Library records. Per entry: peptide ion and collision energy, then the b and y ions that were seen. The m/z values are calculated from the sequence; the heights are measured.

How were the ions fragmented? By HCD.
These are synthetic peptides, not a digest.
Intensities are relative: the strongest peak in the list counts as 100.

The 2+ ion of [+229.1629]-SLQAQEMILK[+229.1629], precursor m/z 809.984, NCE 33
-----
* 317.202 <62> "b1"
* 376.276 <100> "y1"
* 430.286 <48> "b2"
* 489.360 <57> "y2"
* 558.345 <55> "b3"
* 602.444 <20> "y3"
* 629.382 <25> "b4"
* 733.484 <19> "y4"
* 757.441 <17> "b5"
* 862.527 <12> "y5"
* 886.483 <23> "b6"
* 990.586 <9> "y6"
* 1017.524 <19> "b7"
* 1061.623 <13> "y7"
* 1130.608 <15> "b8"
* 1189.681 <7> "y8"
* 1243.692 <7> "b9"
* 1302.765 <3> "y9"
-----

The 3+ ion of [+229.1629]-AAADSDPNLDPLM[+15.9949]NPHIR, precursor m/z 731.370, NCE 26
-----
* 175.119 <7> "y1"
* 288.203 <4> "y2"
* 372.244 <1> "b2"
* 392.200 <1> "y6^2"
* 443.282 <1> "b3"
* 497.269 <86> "y8^2"
* 522.315 <15> "y4"
* 554.782 <11> "y9^2"
* 558.308 <8> "b4"
* 611.324 <5> "y10^2"
* 636.358 <8> "y5"
* 645.341 <4> "b5"
* 716.872 <45> "y12^2"
* 760.367 <100> "b6"
* 783.393 <8> "y6"
* 817.901 <1> "y14^2"
* 896.477 <5> "y7"
* 952.954 <3> "b16^2"
* 971.463 <23> "b8"
* 993.530 <64> "y8"
* 1009.496 <5> "b17^2"
* 1084.547 <8> "b9"
* 1108.557 <26> "y9"
* 1199.574 <37> "b10"
* 1221.641 <4> "y10"
* 1335.684 <1> "y11"
-----

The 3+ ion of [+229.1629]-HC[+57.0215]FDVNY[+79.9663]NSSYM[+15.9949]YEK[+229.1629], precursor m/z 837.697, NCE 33
-----
* 264.134 <2> "b2^2"
* 367.229 <14> "b1"
* 376.276 <68> "y1"
* 395.181 <31> "b4^2"
* 408.212 <9> "y4^2"
* 444.715 <11> "b5^2"
* 489.744 <4> "y5^2"
* 501.737 <37> "b6^2"
* 505.318 <63> "y2"
* 527.260 <11> "b2"
* 623.252 <57> "b7^2"
* 668.382 <100> "y3"
* 674.328 <11> "b3"
* 680.273 <22> "b8^2"
* 723.789 <18> "b9^2"
* 789.355 <49> "b4"
* 815.417 <34> "y4"
* 888.424 <31> "b5"
* 978.480 <11> "y5"
* 1002.466 <28> "b6"
* 1065.512 <10> "y6"
* 1152.544 <5> "y7"
* 1245.496 <12> "b7"
* 1359.539 <8> "b8"
-----

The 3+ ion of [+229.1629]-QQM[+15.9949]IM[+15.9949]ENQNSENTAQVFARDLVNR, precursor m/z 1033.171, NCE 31
-----
* 175.119 <40> "y1"
* 358.229 <40> "b1"
* 486.287 <20> "b2"
* 501.314 <100> "y4"
* 752.405 <40> "y13^2"
* 1038.515 <40> "y18^2"
-----

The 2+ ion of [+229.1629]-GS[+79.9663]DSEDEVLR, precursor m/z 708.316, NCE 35
-----
* 175.119 <88> "y1"
* 287.192 <18> "b1"
* 288.203 <13> "y2"
* 387.271 <39> "y3"
* 454.190 <10> "b2"
* 516.314 <100> "y4"
* 569.217 <28> "b3"
* 631.341 <25> "y5"
* 656.249 <3> "b4"
* 760.384 <6> "y6"
* 785.292 <7> "b5"
* 847.416 <65> "y7"
* 900.319 <22> "b6"
* 962.443 <20> "y8"
* 1029.361 <20> "b7"
* 1128.430 <11> "b8"
* 1129.441 <4> "y9"
* 1241.514 <5> "b9"
-----

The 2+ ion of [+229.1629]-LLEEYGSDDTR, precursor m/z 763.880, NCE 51
-----
* 175.119 <61> "y1"
* 276.167 <100> "y2"
* 343.254 <49> "b1"
* 391.194 <5> "y3"
* 456.338 <21> "b2"
* 585.381 <22> "b3"
* 714.424 <9> "b4"
-----

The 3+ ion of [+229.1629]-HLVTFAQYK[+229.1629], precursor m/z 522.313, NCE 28
-----
* 240.660 <3> "b2^2"
* 270.173 <5> "y2^2"
* 290.194 <12> "b3^2"
* 334.202 <6> "y3^2"
* 340.718 <34> "b4^2"
* 367.229 <14> "b1"
* 369.721 <2> "y4^2"
* 376.276 <64> "y1"
* 414.252 <17> "b5^2"
* 449.771 <24> "b6^2"
* 480.313 <24> "b2"
* 513.800 <9> "b7^2"
* 539.339 <100> "y2"
* 579.382 <35> "b3"
* 667.398 <49> "y3"
* 680.429 <30> "b4"
* 738.435 <21> "y4"
* 827.498 <9> "b5"
* 885.503 <2> "y5"
* 898.535 <14> "b6"
* 986.551 <3> "y6"
* 1026.593 <4> "b7"
-----